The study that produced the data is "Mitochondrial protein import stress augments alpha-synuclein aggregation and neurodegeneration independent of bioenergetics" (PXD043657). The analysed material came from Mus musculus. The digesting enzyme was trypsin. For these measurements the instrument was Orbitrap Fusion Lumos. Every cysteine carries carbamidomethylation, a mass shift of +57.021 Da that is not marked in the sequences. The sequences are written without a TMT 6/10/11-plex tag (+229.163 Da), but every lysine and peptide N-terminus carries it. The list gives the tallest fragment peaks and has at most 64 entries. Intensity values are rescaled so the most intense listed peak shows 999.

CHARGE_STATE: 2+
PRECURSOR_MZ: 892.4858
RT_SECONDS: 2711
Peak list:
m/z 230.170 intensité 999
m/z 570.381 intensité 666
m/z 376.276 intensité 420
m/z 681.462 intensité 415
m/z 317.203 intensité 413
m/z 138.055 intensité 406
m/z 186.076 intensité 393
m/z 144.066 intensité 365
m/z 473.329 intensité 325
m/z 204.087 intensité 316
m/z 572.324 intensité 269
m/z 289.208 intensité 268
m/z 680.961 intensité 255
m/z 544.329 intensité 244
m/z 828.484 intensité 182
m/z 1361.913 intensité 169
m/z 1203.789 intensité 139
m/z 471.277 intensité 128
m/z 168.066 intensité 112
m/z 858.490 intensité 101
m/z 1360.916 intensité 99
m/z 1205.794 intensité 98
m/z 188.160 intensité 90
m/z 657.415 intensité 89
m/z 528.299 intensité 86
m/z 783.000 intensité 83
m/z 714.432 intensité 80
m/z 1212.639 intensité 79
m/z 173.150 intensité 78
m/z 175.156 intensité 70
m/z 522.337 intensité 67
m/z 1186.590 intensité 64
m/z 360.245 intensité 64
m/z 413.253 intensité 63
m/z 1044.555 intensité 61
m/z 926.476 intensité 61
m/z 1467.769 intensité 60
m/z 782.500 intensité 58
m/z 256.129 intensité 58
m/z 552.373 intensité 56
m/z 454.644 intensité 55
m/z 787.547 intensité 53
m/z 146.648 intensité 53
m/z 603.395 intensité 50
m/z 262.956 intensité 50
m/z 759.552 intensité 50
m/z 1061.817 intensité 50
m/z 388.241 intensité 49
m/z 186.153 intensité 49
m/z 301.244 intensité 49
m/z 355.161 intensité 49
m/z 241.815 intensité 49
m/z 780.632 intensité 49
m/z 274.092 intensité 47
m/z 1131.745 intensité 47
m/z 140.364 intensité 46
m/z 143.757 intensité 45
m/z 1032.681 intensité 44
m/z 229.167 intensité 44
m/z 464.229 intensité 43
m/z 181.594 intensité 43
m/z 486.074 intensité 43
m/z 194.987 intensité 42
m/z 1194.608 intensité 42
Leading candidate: SPGTPAGEGSGSPPK 99%
Modified residues: only the fixed ones | Calculated mass: 1782.9518 Da | Precursor error: +3.0 ppm | Backbone bonds with an ion: 10 of 14 | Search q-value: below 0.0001 | From protein: Alpha-adducin (Add1, Q9QYC0) | Location: 355-369 | Protein's organism: Mus musculus | Measured neutral mass: 1782.957 Da
Ions assigned: whole tag = 230.170; int. PGT = 256.129; a1 = 289.208; b1 = 317.203; int. PAGE = 355.161; y1 = 376.276; b3 = 471.277; y2 = 473.329; a4 = 544.329; y3-18 = 552.373; y3 = 570.381; b4 = 572.324; y4 = 657.415; y5 = 714.432; y7 = 858.490; b8 = 926.476; y9 = 1044.555; y11 = 1212.639; y14 = 1467.769